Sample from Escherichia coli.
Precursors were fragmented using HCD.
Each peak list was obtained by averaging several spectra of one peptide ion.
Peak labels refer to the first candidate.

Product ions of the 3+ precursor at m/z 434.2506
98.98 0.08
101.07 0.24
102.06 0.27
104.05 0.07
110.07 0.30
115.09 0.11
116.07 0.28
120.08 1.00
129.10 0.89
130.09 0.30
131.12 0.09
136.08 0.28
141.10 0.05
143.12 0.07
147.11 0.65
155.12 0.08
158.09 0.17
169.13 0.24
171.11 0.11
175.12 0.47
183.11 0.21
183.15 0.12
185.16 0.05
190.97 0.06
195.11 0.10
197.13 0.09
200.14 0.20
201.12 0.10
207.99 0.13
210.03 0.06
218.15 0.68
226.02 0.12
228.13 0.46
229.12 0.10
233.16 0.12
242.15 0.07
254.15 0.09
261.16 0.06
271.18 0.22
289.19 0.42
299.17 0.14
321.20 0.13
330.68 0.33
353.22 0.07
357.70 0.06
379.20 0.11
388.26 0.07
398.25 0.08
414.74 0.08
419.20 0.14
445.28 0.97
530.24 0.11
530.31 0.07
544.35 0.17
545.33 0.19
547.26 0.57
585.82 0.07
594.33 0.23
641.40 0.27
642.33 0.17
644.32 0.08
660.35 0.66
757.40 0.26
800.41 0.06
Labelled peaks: 120.08 -> imm. F | 445.28 -> y5+ | 129.10 -> y1-H2O+ | 218.15 -> y2+ | 660.35 -> b5+ | 147.11 -> y1+ | 547.26 -> internal-QRFD | 228.13 -> internal-GVA | 289.19 -> y3+ | 330.68 -> b5++ | 130.09 -> y1-NH3+ | 641.40 -> y7+ | 757.40 -> b6+ | 101.07 -> imm. Q | 169.13 -> internal-PV-CO | 594.33 -> y11++ | 271.18 -> y3-H2O+ | 200.14 -> y2-H2O+ | 544.35 -> y6+ | 299.17 -> internal-GVAA | 419.20 -> internal-RFD | 321.20 -> y7++ | 379.20 -> b6++ | 171.11 -> internal-VA | 201.12 -> y2-NH3+ | 254.15 -> internal-PVG | 197.13 -> internal-PV | 398.25 -> b3+ | 353.22 -> internal-PVGV | 585.82 -> y11-NH3++ | 242.15 -> b2+ | 143.12 -> internal-VA-CO | 388.26 -> y4+
Call: IQRFDPVGVAAK (0.99)
Mods: none | Monoisotopic mass: 1299.7299 Da | Share of listed intensity explained: 70%